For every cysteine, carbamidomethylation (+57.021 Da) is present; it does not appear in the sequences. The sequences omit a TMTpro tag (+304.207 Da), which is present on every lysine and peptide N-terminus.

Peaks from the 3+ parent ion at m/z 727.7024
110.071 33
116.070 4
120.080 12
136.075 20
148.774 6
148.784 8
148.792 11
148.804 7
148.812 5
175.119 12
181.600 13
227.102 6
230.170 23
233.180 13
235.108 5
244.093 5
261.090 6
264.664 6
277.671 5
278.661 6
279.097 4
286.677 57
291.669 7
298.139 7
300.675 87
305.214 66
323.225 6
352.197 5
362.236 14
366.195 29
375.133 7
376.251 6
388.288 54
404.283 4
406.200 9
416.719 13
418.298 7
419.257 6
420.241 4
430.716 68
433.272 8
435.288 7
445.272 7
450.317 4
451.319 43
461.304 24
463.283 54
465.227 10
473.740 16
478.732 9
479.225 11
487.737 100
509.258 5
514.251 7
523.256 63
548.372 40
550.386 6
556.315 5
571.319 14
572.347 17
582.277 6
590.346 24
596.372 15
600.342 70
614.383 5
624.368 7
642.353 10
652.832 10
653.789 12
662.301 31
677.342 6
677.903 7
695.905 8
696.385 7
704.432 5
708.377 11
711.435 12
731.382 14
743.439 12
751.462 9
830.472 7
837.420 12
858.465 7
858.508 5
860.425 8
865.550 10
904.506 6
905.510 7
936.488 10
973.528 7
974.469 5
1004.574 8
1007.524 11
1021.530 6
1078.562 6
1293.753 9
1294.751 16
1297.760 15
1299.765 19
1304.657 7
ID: GTHMENAYDFYKP 0.99
Mods: only the fixed ones
Theoretical neutral mass: 2180.0858 Da
Mass error: -0.2 ppm
Share of listed intensity explained: 57%
Protein: Hydroxymethylglutaryl-CoA synthase, mitochondrial (Hmgcs2, P54869)
Protein positions: 232-244
Order taken from the database: none
Peak identities: 110.071 [Imm-H] | 116.070 [y1] | 120.080 [Imm-F] | 136.075 [Imm-Y] | 235.108 [int(AY)] | 244.093 [int(EN)] | 261.090 [int(ME)] | 279.097 [int(YD)] | 291.669 [b3-18^2] | 300.675 [b3^2] | 305.214 [whole tag] | 362.236 [b1] | 366.195 [b4^2] | 375.133 [int(MEN)] | 430.716 [b5^2] | 435.288 [a2] | 445.272 [b2-18] | 463.283 [b2] | 478.732 [b6-18^2] | 479.225 [b6-17^2] | 487.737 [b6^2] | 514.251 [b7-18^2] | 523.256 [b7^2] | 548.372 [y2] | 572.347 [a3] | 596.372 [int(YK)] | 600.342 [b3] | 652.832 [y8-17^2] | 653.789 [b9-17^2] | 662.301 [b9^2] | 711.435 [y3] | 731.382 [b4] | 743.439 [int(FYK)] | 858.465 [int(DFYK)] | 858.508 [y4] | 860.425 [b5] | 973.528 [y5] | 974.469 [b6] | 1304.657 [y8-17]

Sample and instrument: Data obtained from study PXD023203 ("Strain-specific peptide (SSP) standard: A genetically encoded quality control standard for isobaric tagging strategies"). This one is from Mus musculus. Mouse liver proteins digested with trypsin, peptides labelled with TMTpro 16-plex, pooled 1:1 across channels, C18 SPE; Orbitrap Eclipse LC-MS with hrMS2, SPS-MS3 or RTS-MS3 acquisition, with or without FAIMS. Digest: trypsin. MS2 spectra: HCD, acquired on Orbitrap Eclipse.